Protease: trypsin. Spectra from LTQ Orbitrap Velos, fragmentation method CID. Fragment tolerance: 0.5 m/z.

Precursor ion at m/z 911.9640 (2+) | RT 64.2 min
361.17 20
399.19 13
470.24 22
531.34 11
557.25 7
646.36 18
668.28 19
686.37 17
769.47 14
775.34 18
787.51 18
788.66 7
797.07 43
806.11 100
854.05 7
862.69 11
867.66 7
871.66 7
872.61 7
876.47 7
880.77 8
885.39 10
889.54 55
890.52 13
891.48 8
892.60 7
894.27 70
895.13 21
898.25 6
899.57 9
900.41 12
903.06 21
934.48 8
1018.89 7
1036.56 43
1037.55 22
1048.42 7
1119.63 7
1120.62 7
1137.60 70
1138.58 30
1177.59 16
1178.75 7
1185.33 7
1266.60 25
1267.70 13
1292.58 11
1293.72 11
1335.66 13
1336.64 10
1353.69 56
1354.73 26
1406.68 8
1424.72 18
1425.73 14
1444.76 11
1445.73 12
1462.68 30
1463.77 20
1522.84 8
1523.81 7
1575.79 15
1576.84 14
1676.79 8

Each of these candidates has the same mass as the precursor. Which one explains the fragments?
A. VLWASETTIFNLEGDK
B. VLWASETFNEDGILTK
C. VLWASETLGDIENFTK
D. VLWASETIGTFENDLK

B, sequence VLWASETFNEDGILTK.

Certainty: high, 99%
Assigned peaks:
| m/z | ion |
|---|---|
| 361.17 | y3 |
| 531.34 | y5 |
| 646.36 | y6 |
| 775.34 | y7 |
| 889.54 | y8 |
| 1036.56 | y9 |
| 1137.60 | y10 |
| 1266.60 | y11 |
| 1353.69 | y12 |
| 1424.72 | y13 |
| 806.11 | y14^2 |
| 862.69 | y15^2 |
| 399.19 | b3 |
| 470.24 | b4 |
| 557.25 | b5 |
| 686.37 | b6 |
| 787.51 | b7 |
| 934.48 | b8 |
| 1048.42 | b9 |
| 1177.59 | b10 |
| 1292.58 | b11 |
| 1462.68 | b13 |
| 1575.79 | b14 |
| 1676.79 | b15 |
| 1119.63 | y10-H2O |
| 1335.66 | y12-H2O |
| 1406.68 | y13-H2O |
| 797.07 | y14-H2O^2 |
| 668.28 | b6-H2O |
| 769.47 | b7-H2O |
| 1444.76 | b13-H2O |
| 1445.73 | b13-NH3 |
| 903.06 | parent-H2O^2 |
| 788.66 | b7 iso1 |
| 890.52 | y8 iso1 |
| 1037.55 | y9 iso1 |
| 1138.58 | y10 iso1 |
| 1178.75 | b10 iso1 |
| 1267.70 | y11 iso1 |
| 1293.72 | b11 iso1 |
| 1354.73 | y12 iso1 |
| 1425.73 | y13 iso1 |
| 1463.77 | b13 iso1 |
| 1576.84 | b14 iso1 |